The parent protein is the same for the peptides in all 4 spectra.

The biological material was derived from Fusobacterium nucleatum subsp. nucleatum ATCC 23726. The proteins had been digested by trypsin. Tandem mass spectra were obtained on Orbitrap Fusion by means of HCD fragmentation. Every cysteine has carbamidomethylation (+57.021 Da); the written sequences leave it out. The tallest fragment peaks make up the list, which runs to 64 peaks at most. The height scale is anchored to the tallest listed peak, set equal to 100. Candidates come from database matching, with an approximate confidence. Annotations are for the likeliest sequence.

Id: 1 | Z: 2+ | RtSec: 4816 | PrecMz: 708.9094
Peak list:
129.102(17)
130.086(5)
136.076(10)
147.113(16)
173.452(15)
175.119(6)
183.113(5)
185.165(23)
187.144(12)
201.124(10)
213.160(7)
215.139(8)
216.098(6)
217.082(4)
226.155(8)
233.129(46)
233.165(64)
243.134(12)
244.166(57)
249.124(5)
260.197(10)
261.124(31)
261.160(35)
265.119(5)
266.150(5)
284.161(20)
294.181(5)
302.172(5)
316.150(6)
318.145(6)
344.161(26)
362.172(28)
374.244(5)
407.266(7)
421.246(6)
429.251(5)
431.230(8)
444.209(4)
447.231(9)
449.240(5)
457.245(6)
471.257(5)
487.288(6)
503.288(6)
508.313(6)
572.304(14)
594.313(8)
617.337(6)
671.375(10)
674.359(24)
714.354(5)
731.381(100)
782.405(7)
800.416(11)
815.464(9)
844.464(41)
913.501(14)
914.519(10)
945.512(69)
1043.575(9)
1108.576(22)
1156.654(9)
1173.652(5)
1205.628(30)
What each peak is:
147.113 → y1+ +K
244.166 → y2+ +P
487.288 → y4+ +KD
815.464 → y7+ +TNI
1043.575 → y9+ +EV
1156.654 → y10+ +I
261.160 → b2+ +FI
374.244 → b3+ +I
503.288 → b4+ +E
1173.652 → b10+
129.102 → y1-H2O+
130.086 → y1-NH3+
226.155 → y2-H2O+
800.416 → b7-NH3+
913.501 → b8-NH3+
233.165 → a2+
444.209 → internal EVTN
471.257 → internal NIKD
Proposed peptide: FIIEVTNIKDPK
Est. probability: 99%
Probable co-eluting peptide: VLPYTIGGGIGQSR [z=2] - y1+ 175.119, b2+ 213.160, y4+ 447.231, y6+ 617.337, y7+ 674.359, y8+ 731.381, y9+ 844.464, y10+ 945.512, y11+ 1108.576, y12+ 1205.628

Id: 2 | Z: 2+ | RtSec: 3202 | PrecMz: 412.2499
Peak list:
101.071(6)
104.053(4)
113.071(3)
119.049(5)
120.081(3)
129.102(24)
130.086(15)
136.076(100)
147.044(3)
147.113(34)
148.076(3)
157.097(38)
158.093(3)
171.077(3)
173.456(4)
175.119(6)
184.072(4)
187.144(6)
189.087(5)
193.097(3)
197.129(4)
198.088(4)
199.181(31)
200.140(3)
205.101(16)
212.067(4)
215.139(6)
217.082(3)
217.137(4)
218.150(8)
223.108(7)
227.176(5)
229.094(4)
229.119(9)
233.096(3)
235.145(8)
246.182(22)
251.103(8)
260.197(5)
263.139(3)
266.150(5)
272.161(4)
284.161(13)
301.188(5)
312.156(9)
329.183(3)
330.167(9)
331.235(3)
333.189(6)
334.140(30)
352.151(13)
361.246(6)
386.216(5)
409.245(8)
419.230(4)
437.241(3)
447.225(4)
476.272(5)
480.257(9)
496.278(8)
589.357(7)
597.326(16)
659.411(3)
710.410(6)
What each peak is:
147.113 → y1+ +K
246.182 → y2+ +V
409.245 → y3+ +Y
496.278 → y4+ +S
597.326 → y5+ +T
710.410 → y6+ +L
227.176 → b2+ +IL
129.102 → y1-H2O+
130.086 → y1-NH3+
199.181 → a2+
334.140 → internal TSY-H2O
352.151 → internal TSY
136.076 → imm Y
Proposed peptide: ILTSYVK
Est. probability: 99%

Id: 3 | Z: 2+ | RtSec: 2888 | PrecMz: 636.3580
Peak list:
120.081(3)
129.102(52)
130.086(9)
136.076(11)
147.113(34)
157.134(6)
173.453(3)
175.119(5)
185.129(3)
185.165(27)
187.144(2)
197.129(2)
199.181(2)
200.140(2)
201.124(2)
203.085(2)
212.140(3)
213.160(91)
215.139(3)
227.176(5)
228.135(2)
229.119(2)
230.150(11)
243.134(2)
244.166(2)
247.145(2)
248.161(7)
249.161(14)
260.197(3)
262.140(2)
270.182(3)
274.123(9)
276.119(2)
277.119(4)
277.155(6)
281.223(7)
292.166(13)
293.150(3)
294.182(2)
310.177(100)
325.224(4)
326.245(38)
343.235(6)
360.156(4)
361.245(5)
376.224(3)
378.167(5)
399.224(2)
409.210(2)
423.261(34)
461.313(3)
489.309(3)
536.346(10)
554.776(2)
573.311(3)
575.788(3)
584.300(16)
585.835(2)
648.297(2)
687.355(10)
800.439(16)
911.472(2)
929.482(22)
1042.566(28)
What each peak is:
175.119 → y1+ +R
573.311 → y5+
687.355 → y6+ +N
800.439 → y7+ +L
929.482 → y8+ +E
1042.566 → y9+ +L
585.835 → y10++ +K
230.150 → b2+ +TK
343.235 → b3+ +L
911.472 → y8-H2O+
212.140 → b2-H2O+
325.224 → b3-H2O+
Proposed peptide: TKLELNNVNAR
Est. probability: 99%

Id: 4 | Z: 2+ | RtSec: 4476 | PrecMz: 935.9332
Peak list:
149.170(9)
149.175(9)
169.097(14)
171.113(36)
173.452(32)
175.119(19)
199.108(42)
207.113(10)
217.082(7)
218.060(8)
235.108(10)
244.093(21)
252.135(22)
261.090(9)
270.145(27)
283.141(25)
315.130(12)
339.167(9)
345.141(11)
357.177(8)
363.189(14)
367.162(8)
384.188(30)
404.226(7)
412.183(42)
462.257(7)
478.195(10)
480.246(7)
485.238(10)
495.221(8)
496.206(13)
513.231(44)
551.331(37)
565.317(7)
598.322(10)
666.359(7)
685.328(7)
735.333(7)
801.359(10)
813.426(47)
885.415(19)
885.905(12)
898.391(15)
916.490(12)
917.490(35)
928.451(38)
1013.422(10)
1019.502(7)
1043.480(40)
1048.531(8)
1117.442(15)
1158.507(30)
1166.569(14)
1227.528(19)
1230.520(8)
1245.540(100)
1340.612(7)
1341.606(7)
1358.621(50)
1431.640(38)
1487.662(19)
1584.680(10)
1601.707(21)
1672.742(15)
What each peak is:
551.331 → y4+
666.359 → y5+ +D
813.426 → y6+ +F
928.451 → y7+ +D
1043.480 → y8+ +D
1158.507 → y9+ +D
1245.540 → y10+ +S
1358.621 → y11+ +I
1487.662 → y12+ +E
1601.707 → y13+ +N
801.359 → y13++
1672.742 → y14+ +A
199.108 → b2+ +TP
270.145 → b3+ +A
384.188 → b4+ +N
513.231 → b5+ +E
1227.528 → y10-H2O+
1340.612 → y11-H2O+
1341.606 → y11-NH3+
735.333 → y12-H2O++
1584.680 → y13-NH3+
252.135 → b3-H2O+
367.162 → b4-NH3+
495.221 → b5-H2O+
496.206 → b5-NH3+
171.113 → a2+
485.238 → a5+
169.097 → internal PA
244.093 → internal NE
283.141 → internal PAN
315.130 → internal ANE
339.167 → internal NEI-H2O
357.177 → internal NEI
412.183 → internal PANE
Proposed peptide: TPANEISDDDFDRFTK
Est. probability: 90%
Probable co-eluting peptide: MESEQVFENNSLVSEK [z=2] - b2+ 261.090, y3+ 363.189, y4+ 462.257, y9+ 1019.502, y10+ 1166.569

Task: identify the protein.
Lipoprotein (HMPREF0397_1998, D5RFL3).

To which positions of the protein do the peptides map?
TPANEISDDDFDRFTK (88-103), ILTSYVK (104-110), FIIEVTNIKDPK (116-127), TKLELNNVNAR (220-230).

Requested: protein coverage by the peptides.
The peptides include 46 of the 248 residues of the protein (19%).